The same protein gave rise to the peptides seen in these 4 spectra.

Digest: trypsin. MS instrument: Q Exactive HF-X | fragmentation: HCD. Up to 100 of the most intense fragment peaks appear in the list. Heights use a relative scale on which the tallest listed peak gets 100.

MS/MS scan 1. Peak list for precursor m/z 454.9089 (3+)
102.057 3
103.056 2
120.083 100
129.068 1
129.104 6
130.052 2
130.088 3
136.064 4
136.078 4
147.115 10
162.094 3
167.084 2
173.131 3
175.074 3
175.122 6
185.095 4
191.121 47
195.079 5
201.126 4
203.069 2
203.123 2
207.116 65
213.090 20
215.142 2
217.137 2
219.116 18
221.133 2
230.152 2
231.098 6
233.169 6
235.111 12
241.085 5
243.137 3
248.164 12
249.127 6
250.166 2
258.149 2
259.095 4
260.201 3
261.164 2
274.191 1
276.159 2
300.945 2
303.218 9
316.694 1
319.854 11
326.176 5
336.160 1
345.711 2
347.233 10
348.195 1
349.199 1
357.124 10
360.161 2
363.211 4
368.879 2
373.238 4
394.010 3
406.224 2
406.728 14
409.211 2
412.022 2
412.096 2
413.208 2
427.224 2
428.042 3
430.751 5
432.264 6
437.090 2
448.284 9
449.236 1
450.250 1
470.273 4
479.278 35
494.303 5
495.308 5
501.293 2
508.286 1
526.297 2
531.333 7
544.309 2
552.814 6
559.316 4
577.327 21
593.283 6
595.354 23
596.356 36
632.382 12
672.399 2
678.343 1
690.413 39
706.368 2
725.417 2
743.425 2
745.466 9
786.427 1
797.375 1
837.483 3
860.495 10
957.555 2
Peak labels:
102.057  a1
120.083  imm F
175.122  y1
231.098  a2
241.085  b2-H2O
259.095  b2
303.218  y2
316.694  y5(2+)
319.854  y8(3+)
326.176  internal-PDL
360.161  internal-FPD
368.879  y9(3+)
373.238  y6(2+)
427.224  internal-PDLT
430.751  y7(2+)
432.264  y3
449.236  precursor-NH3(3+)
470.273  y8-H2O(2+)
479.278  y8(2+)
526.297  internal-PDLTV
531.333  y4
552.814  y9(2+)
632.382  y5
745.466  y6
860.495  y7
957.555  y8
Proposed peptide: EEFPDLTVEKR
Est. probability: 99%
Another precursor seems to contribute: AFIETSLK, 2+, precursor 454.76. Ions: y1 147.115, b2 219.116, y2 260.201, y3 347.233, y4 448.284, y5 577.327, y6 690.413, y7 837.483

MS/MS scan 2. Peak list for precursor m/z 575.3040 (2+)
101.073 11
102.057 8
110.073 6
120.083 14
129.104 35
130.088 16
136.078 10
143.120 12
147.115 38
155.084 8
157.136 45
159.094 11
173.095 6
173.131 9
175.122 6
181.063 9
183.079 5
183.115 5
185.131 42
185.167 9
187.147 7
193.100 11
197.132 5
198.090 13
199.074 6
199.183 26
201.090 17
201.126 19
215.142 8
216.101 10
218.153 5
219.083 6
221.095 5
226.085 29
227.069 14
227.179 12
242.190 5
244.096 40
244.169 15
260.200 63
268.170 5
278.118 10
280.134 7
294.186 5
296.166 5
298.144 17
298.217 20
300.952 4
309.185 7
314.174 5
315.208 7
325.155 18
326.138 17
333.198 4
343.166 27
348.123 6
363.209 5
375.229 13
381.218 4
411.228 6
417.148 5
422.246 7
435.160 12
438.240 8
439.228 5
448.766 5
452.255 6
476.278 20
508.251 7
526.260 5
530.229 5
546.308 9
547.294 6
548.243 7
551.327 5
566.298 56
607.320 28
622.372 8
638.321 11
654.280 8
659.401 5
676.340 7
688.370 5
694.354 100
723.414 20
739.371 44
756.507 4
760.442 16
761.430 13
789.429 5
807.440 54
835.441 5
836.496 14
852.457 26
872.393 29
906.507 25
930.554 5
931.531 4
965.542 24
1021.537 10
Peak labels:
101.073  a1
129.104  y1-H2O
130.088  y1-NH3
147.115  y1
173.131  internal-LS-CO
183.115  internal-LS-H2O
201.126  internal-LS
216.101  a2
219.083  internal-SM
226.085  b2-H2O
227.069  b2-NH3
242.190  y2-H2O
244.096  b2
260.200  y2
325.155  b3-H2O
326.138  b3-NH3
343.166  b3
375.229  y3
435.160  internal-SMTD
438.240  b4-H2O
439.228  b4-NH3
476.278  y4
526.260  b5-NH3
566.298  precursor-H2O(2+)
607.320  y5
676.340  y6-H2O
694.354  y6
789.429  y7-H2O
807.440  y7
872.393  b8-H2O
906.507  y8
1021.537  y9
Proposed peptide: QDVLSMTDLK
Est. probability: 99%
Another precursor seems to contribute: AILITSEGAFK, 2+, precursor 575.34. Ions: b2 185.131, y2 294.186, b3 298.217, y4 422.246, y6 638.321, y7 739.371, y8 852.457, y9 965.542

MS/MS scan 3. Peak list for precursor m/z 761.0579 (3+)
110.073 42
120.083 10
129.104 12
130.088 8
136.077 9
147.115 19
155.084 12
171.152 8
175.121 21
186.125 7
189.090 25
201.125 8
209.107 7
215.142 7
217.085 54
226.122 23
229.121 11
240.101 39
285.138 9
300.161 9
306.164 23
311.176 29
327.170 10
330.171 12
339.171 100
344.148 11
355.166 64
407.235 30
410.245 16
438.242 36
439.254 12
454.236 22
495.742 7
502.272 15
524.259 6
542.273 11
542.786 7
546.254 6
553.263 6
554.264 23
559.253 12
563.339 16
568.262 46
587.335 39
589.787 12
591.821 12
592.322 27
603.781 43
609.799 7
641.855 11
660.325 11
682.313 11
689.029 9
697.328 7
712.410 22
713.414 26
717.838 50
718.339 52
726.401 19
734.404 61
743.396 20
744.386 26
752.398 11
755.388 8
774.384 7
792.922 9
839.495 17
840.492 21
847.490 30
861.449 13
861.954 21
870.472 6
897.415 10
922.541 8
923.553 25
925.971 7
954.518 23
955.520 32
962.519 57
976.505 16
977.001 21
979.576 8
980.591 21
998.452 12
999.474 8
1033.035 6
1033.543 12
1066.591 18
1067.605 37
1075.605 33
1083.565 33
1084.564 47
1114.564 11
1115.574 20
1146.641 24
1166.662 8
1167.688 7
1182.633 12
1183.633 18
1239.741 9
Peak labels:
110.073  imm H
120.083  imm F
175.121  y1
189.090  a2
217.085  b2
300.161  internal-AID
330.171  b3
559.253  b10-H2O(2+)
568.262  b10(2+)
587.335  y5
603.781  b11(2+)
660.325  b12(2+)
689.029  y18(3+)
697.328  b6
717.838  b13(2+)
718.339  b13(2+) 13C
734.404  y6
774.384  b14(2+)
792.922  y14(2+)
847.490  y7
861.449  y15(2+)
861.954  y15(2+) 13C
897.415  b8
925.971  y16(2+)
962.519  y8
976.505  y17(2+)
977.001  y17(2+) 13C
998.452  b9
1033.035  y18(2+)
1033.543  y18(2+) 13C
1075.605  y9
1146.641  y10
Proposed peptide: SELTEHAETHAIDIFGQNLR
Est. probability: 99%

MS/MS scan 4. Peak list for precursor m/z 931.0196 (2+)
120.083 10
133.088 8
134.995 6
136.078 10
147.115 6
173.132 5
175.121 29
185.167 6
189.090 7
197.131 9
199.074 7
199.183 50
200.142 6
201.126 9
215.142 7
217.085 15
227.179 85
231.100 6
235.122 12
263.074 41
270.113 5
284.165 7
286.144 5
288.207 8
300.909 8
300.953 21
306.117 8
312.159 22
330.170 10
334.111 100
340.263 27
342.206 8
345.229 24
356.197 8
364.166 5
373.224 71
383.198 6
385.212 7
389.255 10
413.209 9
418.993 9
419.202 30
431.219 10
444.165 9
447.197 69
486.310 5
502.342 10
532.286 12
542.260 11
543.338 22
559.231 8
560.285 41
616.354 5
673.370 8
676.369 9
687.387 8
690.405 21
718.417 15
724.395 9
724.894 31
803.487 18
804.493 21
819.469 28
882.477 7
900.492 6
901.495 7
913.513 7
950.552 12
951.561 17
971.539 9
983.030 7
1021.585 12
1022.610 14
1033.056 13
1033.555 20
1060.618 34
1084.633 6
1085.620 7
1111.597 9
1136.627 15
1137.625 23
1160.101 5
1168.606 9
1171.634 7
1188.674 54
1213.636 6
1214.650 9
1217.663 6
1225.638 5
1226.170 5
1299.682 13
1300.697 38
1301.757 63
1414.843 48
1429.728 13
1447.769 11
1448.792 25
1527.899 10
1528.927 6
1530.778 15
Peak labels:
175.121  y1
199.074  b2-CH4SO
263.074  b2
270.113  b3-CH4SO
288.207  y2
306.117  a3
312.159  internal-SEL-H2O
330.170  internal-SEL
334.111  b3
340.263  internal-III
383.198  b4-CH4SO
389.255  y3
419.202  a4
431.219  internal-LTSE
447.197  b4
502.342  y4
532.286  a5
560.285  b5
673.370  b6
718.417  y6
819.469  y7
1060.618  y9
1171.634  y10-NH3
1188.674  y10
1213.636  b11-NH3
1214.650  b11-NH3 13C
1301.757  y11
1414.843  y12
Proposed peptide: M[+15.9949]DAIIIQQLTSELTLR
Est. probability: 99%

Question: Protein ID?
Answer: RNA helicase transcriptional accessory protein (tex, A0A1D2LP95, Brochothrix thermosphacta).

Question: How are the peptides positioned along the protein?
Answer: MDAIIIQQLTSELTLR (1-16), SELTEHAETHAIDIFGQNLR (288-307), EEFPDLTVEKR (423-433), QDVLSMTDLK (635-644).

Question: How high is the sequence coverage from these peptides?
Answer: The protein has 721 residues and they cover 57 of them (8%).